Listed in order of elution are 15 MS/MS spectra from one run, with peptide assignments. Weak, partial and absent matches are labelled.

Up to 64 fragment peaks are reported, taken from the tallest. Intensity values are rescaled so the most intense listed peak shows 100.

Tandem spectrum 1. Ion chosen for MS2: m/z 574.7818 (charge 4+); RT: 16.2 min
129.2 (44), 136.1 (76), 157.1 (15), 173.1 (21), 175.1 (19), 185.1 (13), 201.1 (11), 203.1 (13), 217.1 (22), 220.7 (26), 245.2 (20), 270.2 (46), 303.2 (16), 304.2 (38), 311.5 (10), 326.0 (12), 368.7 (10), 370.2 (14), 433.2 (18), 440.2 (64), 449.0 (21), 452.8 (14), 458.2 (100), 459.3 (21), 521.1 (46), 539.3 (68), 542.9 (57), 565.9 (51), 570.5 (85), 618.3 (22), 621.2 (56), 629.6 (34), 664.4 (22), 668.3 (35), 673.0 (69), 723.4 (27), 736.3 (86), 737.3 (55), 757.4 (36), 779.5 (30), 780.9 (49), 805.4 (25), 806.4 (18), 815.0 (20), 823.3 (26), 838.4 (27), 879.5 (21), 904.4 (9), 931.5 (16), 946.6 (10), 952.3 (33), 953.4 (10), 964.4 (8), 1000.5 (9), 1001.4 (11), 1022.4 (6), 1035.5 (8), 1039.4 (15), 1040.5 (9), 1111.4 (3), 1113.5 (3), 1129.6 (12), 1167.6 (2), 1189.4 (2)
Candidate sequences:
1. SLPHWN(deam)SQSSMPSTPDLRVR - 98%
Fragment matches: 175.1 (y1), 629.6 (y11^2), 780.9 (y14^2), 931.5 (y16^2), 201.1 (b2), 621.2 (b5), 736.3 (b6), 368.7 (b6^2), 823.3 (b7), 157.1 (y1-H2O), 1022.4 (y9-H2O), 664.4 (y12-H2O^2), 805.4 (b7-H2O), 668.3 (b12-H2O^2), 173.1 (a2), 270.2 (a3), 838.4 (y15^2 or y7-H2O), 570.5 (prec-H2O^4)

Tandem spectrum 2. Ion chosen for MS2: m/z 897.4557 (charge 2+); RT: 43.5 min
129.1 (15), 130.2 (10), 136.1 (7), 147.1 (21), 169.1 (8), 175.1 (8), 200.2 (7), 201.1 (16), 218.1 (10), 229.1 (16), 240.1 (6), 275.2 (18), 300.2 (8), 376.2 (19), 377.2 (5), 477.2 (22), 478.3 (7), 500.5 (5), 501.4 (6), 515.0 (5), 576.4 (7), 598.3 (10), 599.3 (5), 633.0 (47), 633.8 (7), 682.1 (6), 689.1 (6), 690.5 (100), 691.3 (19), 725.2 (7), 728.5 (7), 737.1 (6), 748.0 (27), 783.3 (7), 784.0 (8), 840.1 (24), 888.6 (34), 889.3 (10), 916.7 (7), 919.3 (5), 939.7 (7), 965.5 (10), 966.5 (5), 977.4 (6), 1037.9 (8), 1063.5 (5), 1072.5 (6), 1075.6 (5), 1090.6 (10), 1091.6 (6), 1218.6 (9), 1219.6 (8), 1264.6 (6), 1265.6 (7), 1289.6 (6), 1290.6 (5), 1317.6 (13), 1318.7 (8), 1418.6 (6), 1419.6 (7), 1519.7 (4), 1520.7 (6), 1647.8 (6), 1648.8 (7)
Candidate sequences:
1. DLAN(deam)DGYRAIQVTTGAK - 90%
Fragment matches: 147.1 (y1), 218.1 (y2), 275.2 (y3), 376.2 (y4), 477.2 (y5), 576.4 (y6), 1264.6 (y12), 633.0 (y12^2), 690.5 (y13^2), 748.0 (y14^2), 840.1 (y16^2), 229.1 (b2), 300.2 (b3), 977.4 (b9), 1090.6 (b10), 1218.6 (b11), 1317.6 (b12), 1418.6 (b13), 1519.7 (b14), 1647.8 (b16), 129.1 (y1-H2O), 200.2 (y2-H2O), 889.3 (b8-NH3), 1072.5 (b10-H2O), 1289.6 (a12), 201.1 (a2 or y2-NH3), 136.1 (immonium Y), 377.2 (y4 13C), 478.3 (y5 13C), 1091.6 (b10 13C), 1219.6 (b11 13C), 1318.7 (b12 13C), 1648.8 (b16 13C)

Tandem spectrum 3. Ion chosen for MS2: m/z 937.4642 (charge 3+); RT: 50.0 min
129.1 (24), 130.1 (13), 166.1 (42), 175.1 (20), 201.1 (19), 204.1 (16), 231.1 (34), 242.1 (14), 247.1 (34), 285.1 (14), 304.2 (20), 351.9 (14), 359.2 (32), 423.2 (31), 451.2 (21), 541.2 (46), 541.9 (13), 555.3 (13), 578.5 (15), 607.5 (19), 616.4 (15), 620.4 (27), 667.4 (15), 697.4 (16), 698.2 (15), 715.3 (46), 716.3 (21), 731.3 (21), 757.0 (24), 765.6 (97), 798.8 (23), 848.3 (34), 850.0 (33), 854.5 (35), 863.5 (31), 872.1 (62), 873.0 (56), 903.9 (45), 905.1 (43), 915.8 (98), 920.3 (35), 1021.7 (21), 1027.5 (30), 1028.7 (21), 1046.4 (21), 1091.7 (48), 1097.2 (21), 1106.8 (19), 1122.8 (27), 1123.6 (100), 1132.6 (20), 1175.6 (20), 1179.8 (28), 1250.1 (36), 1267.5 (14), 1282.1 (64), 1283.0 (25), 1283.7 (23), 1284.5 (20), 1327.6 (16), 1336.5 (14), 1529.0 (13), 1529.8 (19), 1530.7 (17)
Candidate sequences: unknown

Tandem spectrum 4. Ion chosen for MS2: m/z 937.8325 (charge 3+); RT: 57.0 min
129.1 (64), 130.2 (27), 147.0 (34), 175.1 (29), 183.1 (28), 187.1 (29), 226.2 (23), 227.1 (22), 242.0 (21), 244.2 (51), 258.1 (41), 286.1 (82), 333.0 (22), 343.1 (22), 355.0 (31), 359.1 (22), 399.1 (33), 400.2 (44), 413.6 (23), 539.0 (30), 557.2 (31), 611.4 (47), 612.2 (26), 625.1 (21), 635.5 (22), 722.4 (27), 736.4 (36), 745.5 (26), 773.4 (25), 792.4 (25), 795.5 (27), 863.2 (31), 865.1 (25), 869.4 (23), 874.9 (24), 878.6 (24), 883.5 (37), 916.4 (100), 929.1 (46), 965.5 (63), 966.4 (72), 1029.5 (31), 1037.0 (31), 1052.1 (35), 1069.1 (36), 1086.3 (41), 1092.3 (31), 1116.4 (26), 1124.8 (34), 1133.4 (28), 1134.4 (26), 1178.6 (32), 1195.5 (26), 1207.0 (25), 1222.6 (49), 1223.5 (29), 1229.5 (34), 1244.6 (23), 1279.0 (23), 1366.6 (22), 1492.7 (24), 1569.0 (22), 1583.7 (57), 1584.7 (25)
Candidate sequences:
1. VWIFKGEILGGM(ox)AAVEQPEKPAAQPK via the M+1 peak - 40%
2. VWIFKGEILGGM(ox)AAVEQ(deam)PEKPAAQPK - 20%
3. VWIFKGEILGGM(ox)AAVEQPEKPAAQ(deam)PK - 15%
4. other - 25%
Fragment matches (top candidate): 147.0 (y1), 244.2 (y2), 611.4 (y6), 965.5 (y9), 1222.6 (y11), 863.2 (y17^2), 1069.1 (y21^2), 1133.4 (y22^2), 1207.0 (y23^2), 286.1 (b2), 399.1 (b3), 745.5 (b14^2), 1037.0 (b19^2), 129.1 (y1-H2O), 226.2 (y2-H2O), 722.4 (y7-NH3), 736.4 (b14-H2O^2), 258.1 (a2), 1223.5 (y11 13C)

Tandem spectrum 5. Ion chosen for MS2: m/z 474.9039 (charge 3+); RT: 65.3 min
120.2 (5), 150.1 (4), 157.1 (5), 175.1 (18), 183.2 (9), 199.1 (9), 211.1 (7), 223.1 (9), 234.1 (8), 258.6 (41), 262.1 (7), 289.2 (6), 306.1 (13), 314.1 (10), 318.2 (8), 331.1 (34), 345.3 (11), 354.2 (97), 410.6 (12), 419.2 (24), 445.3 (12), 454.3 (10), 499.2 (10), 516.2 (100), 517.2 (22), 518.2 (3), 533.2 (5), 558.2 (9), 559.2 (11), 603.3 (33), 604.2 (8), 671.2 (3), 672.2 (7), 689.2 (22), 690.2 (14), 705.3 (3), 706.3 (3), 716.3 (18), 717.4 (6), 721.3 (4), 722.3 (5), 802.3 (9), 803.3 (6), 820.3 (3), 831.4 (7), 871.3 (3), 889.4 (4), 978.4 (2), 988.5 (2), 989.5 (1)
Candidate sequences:
1. (carb)-MRNFDLSPLMR - 90%
Fragment matches: 175.1 (y1), 306.1 (y2), 419.2 (y3), 516.2 (y4), 258.6 (y4^2), 603.3 (y5), 716.3 (y6), 831.4 (y7), 978.4 (y8), 331.1 (b2), 223.1 (b3^2), 354.2 (b5^2), 820.3 (b6), 410.6 (b6^2), 454.3 (b7^2), 559.2 (b9^2), 157.1 (y1-H2O), 289.2 (y2-NH3), 499.2 (y4-NH3), 314.1 (b2-NH3), 689.2 (b5-H2O), 345.3 (b5-H2O^2), 802.3 (b6-H2O), 889.4 (b7-H2O), 445.3 (b3 or b7-H2O^2), 120.2 (immonium F), 517.2 (y4 13C), 604.2 (y5 13C), 717.4 (y6 13C), 803.3 (b6-H2O 13C)

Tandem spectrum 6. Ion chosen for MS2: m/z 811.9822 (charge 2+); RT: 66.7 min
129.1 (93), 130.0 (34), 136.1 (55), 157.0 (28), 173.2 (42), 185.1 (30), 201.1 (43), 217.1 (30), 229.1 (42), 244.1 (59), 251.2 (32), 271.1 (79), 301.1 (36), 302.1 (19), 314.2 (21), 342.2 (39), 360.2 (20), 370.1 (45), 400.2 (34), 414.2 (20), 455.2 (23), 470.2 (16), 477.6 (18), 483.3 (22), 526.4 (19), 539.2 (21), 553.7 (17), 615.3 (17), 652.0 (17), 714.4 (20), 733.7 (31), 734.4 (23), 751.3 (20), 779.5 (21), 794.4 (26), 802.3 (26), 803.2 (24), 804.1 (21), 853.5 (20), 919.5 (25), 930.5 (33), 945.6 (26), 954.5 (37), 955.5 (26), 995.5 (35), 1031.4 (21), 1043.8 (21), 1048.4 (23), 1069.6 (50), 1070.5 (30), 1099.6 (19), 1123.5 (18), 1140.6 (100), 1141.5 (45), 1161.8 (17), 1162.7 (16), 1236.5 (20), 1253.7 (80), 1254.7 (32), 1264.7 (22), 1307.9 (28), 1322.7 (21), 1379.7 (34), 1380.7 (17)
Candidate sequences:
1. GVNVLADAVK(ac)VTLGPK - 60%
2. other - 40%
Fragment matches: 244.1 (y2), 301.1 (y3), 414.2 (y4), 954.5 (y9), 1069.6 (y10), 1140.6 (y11), 1253.7 (y12), 734.4 (y14^2), 157.0 (b2), 271.1 (b3), 370.1 (b4), 483.3 (b5), 1322.7 (b13), 1379.7 (b14), 1123.5 (y11-NH3), 129.1 (a2), 342.2 (a4), 455.2 (a5), 526.4 (y10-H2O^2 or a6), 955.5 (y9 13C), 1070.5 (y10 13C), 1141.5 (y11 13C), 1254.7 (y12 13C), 1380.7 (b14 13C)

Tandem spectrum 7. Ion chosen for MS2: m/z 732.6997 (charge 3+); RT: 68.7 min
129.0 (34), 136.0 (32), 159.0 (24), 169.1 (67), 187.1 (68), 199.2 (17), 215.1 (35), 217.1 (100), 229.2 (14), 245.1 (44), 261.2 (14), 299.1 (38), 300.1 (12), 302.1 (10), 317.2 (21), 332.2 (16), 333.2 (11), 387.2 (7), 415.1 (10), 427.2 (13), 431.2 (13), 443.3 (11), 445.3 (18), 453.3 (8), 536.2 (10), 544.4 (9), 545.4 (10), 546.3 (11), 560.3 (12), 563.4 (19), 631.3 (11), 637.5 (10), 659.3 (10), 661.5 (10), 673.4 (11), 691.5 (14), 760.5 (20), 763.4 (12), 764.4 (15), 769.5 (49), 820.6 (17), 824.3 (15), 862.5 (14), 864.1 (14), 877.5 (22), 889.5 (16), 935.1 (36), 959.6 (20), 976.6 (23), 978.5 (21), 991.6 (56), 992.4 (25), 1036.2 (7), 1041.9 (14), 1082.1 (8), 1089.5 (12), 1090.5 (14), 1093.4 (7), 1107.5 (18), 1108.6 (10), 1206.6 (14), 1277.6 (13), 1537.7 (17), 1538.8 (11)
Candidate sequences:
1. IMLDGEPYAVEASEFVKP(ox)GK - 75%
2. other - 25%
Fragment matches: 317.2 (y3), 159.0 (y3^2), 445.3 (y4), 544.4 (y5), 691.5 (y6), 978.5 (y9), 1107.5 (y10), 1206.6 (y11), 1277.6 (y12), 1537.7 (y14), 769.5 (y14^2), 862.5 (y16^2), 976.6 (y18^2), 1041.9 (y19^2), 245.1 (b2), 659.3 (b6), 1089.5 (b10), 129.0 (y1-H2O), 187.1 (y2-NH3), 299.1 (y3-H2O), 673.4 (y6-H2O), 889.5 (y8-H2O), 1090.5 (y10-NH3), 760.5 (y14-H2O^2), 536.2 (b10-H2O^2), 217.1 (a2), 631.3 (a6), 545.4 (b10^2 or y10-H2O^2), 136.0 (immonium Y), 1108.6 (y10 13C), 1538.8 (y14 13C)

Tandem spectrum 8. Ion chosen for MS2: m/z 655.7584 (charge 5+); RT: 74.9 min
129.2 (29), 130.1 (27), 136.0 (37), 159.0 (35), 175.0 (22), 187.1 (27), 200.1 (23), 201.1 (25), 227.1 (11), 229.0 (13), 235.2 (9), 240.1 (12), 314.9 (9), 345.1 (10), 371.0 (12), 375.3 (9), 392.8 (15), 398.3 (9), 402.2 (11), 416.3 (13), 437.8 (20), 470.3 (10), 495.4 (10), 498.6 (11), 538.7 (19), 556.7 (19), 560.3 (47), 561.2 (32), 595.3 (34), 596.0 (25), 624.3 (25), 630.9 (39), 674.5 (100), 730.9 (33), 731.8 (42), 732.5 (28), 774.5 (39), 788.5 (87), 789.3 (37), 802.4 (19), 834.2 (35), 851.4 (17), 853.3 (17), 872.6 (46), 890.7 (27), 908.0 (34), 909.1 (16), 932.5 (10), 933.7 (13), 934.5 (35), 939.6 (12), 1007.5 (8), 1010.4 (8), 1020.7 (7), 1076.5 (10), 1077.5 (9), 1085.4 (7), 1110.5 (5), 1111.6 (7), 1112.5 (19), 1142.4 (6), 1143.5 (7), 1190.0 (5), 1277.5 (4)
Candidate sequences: no reliable match

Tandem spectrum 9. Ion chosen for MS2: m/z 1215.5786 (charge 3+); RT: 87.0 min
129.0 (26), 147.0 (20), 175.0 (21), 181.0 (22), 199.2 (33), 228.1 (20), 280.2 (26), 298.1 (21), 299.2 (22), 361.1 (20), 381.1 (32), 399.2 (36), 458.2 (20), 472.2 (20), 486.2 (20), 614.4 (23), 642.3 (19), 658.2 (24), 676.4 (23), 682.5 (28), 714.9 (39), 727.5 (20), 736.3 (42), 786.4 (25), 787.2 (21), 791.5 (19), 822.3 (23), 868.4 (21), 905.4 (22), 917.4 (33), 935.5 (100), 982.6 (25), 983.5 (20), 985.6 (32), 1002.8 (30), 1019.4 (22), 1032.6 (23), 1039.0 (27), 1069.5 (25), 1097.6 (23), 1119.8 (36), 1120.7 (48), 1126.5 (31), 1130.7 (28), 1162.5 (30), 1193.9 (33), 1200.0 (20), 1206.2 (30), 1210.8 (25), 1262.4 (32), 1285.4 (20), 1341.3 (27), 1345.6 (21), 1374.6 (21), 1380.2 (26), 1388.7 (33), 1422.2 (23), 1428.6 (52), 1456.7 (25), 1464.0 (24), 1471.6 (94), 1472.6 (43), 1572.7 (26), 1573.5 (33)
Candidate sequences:
1. TTTTASMQINLNSSDPLPTVTPFSASNADSYNK(carb)K - 35%
2. other - 65%
Fragment matches: 147.0 (y1), 298.1 (y4^2), 682.5 (y5), 399.2 (y6^2), 868.4 (y7), 982.6 (y8), 1069.5 (y9), 614.4 (y11^2), 1374.6 (y12), 1471.6 (y13), 736.3 (y13^2), 1572.7 (y14), 822.3 (b8), 1162.5 (b11), 129.0 (y1-H2O), 458.2 (b5-H2O), 676.4 (b7-H2O), 917.4 (b9-H2O), 1345.6 (b13-H2O), 1380.2 (b27-H2O^2), 175.0 (a2), 935.5 (b9 or y17^2), 983.5 (y8 13C), 1472.6 (y13 13C)

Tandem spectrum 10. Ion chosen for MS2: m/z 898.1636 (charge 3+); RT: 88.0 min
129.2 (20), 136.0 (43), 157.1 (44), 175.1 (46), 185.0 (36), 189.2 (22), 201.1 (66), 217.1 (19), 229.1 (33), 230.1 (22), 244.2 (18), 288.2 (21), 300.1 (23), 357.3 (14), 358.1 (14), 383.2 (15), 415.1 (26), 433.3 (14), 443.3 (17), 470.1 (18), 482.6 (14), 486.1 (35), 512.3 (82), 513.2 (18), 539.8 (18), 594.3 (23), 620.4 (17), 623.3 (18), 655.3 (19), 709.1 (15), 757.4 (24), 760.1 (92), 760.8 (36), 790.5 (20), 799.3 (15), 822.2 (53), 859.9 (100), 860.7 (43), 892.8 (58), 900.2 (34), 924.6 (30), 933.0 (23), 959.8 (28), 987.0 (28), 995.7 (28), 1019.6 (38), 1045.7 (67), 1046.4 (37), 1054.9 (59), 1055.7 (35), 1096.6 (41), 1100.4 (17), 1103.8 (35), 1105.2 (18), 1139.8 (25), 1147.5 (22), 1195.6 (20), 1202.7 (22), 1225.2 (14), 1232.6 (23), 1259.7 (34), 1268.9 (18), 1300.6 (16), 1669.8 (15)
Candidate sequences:
1. DIADAVTAAGVEVAK(ac)SEVRLPNGVLR - 65%
2. other - 35%
Fragment matches: 175.1 (y1), 288.2 (y2), 655.3 (y6), 924.6 (y8), 512.3 (y9^2), 620.4 (y11^2), 790.5 (y14^2), 933.0 (y17^2), 1054.9 (y20^2), 1139.8 (y22^2), 760.1 (y22^3), 1232.6 (y24^2), 822.2 (y24^3), 859.9 (y25^3), 229.1 (b2), 300.1 (b3), 415.1 (b4), 486.1 (b5), 757.4 (b8), 443.3 (b10^2), 1669.8 (b17), 1019.6 (b20^2), 1259.7 (b25^2), 157.1 (y1-H2O), 201.1 (a2)

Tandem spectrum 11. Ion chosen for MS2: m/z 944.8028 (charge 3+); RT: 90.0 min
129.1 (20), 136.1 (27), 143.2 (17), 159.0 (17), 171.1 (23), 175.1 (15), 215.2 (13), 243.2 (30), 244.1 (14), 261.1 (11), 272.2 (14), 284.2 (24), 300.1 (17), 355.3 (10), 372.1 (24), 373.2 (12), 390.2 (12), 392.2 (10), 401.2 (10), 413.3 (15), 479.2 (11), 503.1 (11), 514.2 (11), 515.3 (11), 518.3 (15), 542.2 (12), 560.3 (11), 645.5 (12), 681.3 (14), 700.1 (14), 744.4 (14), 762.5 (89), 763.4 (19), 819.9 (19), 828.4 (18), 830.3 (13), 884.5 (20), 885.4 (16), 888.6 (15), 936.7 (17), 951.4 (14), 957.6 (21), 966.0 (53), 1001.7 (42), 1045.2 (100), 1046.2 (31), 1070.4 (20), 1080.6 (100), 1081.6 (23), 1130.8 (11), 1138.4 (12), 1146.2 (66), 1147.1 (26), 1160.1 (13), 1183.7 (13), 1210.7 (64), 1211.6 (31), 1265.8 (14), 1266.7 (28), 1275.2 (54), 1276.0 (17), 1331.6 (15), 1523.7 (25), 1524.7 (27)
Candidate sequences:
1. GLIEEMASAYEDPKEVIEFYSK(me3)NK - 85%
2. other - 15%
Fragment matches: 261.1 (y2), 518.3 (y4), 681.3 (y5), 828.4 (y6), 957.6 (y7), 479.2 (y7^2), 1070.4 (y8), 1523.7 (y12), 762.5 (y12^2), 819.9 (y13^2), 966.0 (y15^2), 1001.7 (y16^2), 1045.2 (y17^2), 1080.6 (y18^2), 1146.2 (y19^2), 1210.7 (y20^2), 1275.2 (y21^2), 1331.6 (y22^2), 171.1 (b2), 284.2 (b3), 542.2 (b5), 744.4 (b7), 129.1 (y1-H2O), 243.2 (y2-H2O), 143.2 (a2), 514.2 (a5), 413.3 (b4 or y3-H2O), 884.5 (y14^2 or b9-H2O), 136.1 (immonium Y), 1524.7 (y12 13C)

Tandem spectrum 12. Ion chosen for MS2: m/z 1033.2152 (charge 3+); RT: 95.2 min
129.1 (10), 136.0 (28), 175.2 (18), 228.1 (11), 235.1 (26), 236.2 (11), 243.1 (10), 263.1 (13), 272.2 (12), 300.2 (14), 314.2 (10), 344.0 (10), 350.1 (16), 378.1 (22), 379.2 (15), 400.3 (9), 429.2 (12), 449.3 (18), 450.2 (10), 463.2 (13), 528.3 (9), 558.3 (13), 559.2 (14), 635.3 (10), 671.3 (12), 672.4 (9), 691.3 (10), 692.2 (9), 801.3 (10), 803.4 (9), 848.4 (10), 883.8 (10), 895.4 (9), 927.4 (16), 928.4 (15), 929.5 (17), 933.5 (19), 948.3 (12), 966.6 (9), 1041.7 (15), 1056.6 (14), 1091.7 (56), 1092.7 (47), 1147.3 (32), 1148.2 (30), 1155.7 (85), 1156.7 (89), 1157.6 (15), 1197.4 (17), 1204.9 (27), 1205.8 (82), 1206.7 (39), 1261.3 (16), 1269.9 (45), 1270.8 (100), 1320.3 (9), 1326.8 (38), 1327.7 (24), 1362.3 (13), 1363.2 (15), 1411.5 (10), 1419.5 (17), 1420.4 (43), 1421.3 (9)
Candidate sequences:
1. VYDALEVQNGNERLVLEVQQ(deam)QLGGGIVR - 40%
2. VYDALEVQNGNERLVLEVQ(deam)QQLGGGIVR - 30%
3. VYDALEVQNGNERLVLEVQQQ(deam)LGGGIVR - 25%
Fragment matches (top candidate): 175.2 (y1), 558.3 (y6), 671.3 (y7), 400.3 (y8^2), 1056.6 (y10), 1155.7 (y11), 883.8 (y16^2), 948.3 (y17^2), 803.4 (y22^3), 263.1 (b2), 378.1 (b3), 449.3 (b4), 691.3 (b6), 801.3 (b14^2), 1270.8 (b22^2), 235.1 (a2), 350.1 (a3), 136.0 (immonium Y)

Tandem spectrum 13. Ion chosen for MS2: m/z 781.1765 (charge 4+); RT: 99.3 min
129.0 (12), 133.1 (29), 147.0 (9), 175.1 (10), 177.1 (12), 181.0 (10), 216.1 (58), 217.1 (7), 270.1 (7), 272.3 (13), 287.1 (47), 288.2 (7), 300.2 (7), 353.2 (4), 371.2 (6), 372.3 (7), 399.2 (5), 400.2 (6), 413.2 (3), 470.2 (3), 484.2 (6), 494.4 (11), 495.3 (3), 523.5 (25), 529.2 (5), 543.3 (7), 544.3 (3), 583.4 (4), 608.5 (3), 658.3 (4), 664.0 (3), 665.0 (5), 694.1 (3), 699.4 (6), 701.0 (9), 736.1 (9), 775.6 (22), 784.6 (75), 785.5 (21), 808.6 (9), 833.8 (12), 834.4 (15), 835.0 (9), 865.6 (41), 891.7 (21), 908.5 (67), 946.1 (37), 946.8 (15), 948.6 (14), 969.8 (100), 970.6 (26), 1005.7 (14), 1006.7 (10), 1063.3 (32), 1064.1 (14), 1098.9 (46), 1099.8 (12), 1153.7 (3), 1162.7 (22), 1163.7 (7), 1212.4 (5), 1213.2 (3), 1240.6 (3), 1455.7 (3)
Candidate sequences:
1. SQAIEGLVKAN(deam)DIDVPAALIDSEIDVLRR - 75%
2. other - 25%
Fragment matches: 175.1 (y1), 543.3 (y4), 272.3 (y4^2), 658.3 (y5), 494.4 (y8^2), 608.5 (y10^2), 736.1 (y13^2), 784.6 (y14^2), 523.5 (y14^3), 834.4 (y15^2), 891.7 (y16^2), 1005.7 (y18^2), 1063.3 (y19^2), 1098.9 (y20^2), 1162.7 (y21^2), 1212.4 (y22^2), 808.6 (y22^3), 865.6 (y24^3), 946.1 (y26^3), 969.8 (y27^3), 216.1 (b2), 287.1 (b3), 400.2 (b4), 529.2 (b5), 699.4 (b7), 1455.7 (b14), 1153.7 (y21-H2O^2), 270.1 (b3-NH3), 372.3 (a4), 775.6 (y21^3 or y14-H2O^2), 908.5 (y25^3 or b9-H2O), 544.3 (y4 13C)

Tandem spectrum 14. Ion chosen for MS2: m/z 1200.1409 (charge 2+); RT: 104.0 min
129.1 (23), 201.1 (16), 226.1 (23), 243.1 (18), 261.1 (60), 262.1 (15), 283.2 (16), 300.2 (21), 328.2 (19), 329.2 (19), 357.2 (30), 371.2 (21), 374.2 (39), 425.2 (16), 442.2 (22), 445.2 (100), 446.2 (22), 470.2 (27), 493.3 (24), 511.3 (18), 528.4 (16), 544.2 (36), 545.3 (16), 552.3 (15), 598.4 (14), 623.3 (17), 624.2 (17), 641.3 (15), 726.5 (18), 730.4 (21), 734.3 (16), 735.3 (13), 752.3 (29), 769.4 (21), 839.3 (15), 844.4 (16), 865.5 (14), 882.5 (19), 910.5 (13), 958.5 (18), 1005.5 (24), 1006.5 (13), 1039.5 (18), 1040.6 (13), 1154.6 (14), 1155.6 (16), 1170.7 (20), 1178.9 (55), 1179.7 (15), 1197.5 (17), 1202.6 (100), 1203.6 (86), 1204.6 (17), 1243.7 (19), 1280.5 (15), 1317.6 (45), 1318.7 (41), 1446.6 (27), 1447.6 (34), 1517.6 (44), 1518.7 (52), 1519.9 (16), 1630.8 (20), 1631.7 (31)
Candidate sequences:
1. ISLGVK(carb)QLAEDPFNNWVALNK - 90%
Fragment matches: 261.1 (y2), 374.2 (y3), 445.2 (y4), 544.2 (y5), 730.4 (y6), 844.4 (y7), 958.5 (y8), 1202.6 (y10), 1317.6 (y11), 1446.6 (y12), 1517.6 (y13), 1630.8 (y14), 201.1 (b2), 371.2 (b4), 470.2 (b5), 641.3 (b6), 769.4 (b7), 882.5 (b8), 1197.5 (b11), 129.1 (y1-H2O), 243.1 (y2-H2O), 357.2 (y3-NH3), 623.3 (b6-H2O), 752.3 (b7-NH3), 865.5 (b8-NH3), 442.2 (a5), 446.2 (y4 13C), 545.3 (y5 13C), 1203.6 (y10 13C), 1318.7 (y11 13C), 1518.7 (y13 13C)

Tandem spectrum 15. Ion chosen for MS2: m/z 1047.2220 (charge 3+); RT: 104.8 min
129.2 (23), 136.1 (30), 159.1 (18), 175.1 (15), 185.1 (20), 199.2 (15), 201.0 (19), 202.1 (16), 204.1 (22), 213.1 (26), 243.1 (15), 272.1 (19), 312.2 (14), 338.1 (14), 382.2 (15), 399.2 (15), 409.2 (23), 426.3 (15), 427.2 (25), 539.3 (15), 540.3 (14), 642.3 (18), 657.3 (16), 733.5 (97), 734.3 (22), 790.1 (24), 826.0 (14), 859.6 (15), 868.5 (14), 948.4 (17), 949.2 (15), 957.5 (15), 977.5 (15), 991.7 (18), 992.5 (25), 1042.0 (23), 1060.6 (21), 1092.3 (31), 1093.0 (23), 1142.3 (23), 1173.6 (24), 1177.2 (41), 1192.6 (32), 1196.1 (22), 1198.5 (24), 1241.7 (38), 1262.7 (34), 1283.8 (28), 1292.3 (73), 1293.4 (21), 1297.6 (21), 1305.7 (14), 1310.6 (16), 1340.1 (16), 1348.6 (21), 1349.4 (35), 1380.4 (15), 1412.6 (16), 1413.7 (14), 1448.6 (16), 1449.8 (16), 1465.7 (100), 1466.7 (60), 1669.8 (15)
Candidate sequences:
1. SNGGGALTEAVSLSGLFIPAGPIVQVRDNN(deam)GK - 75%
2. SNGGGALTEAVSLSGLFIPAGPIVQ(deam)VRDNNGK - 5%
3. other - 20%
Fragment matches (top candidate): 204.1 (y2), 1297.6 (y12), 1465.7 (y14), 733.5 (y14^2), 790.1 (y15^2), 948.4 (y18^2), 992.5 (y19^2), 1092.3 (y21^2), 1177.2 (y23^2), 1241.7 (y24^2), 1292.3 (y25^2), 1348.6 (y26^2), 1412.6 (y28^2), 957.5 (b11), 129.2 (y1-H2O), 185.1 (b2-NH3), 426.3 (b6-H2O), 427.2 (b6-NH3), 539.3 (b7-H2O), 1466.7 (y14 13C)

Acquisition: Proteolytic enzyme: trypsin. Instrument used: Orbitrap Fusion. Fragmentation used: HCD. MS2 resolution: low (0.5 m/z tolerance).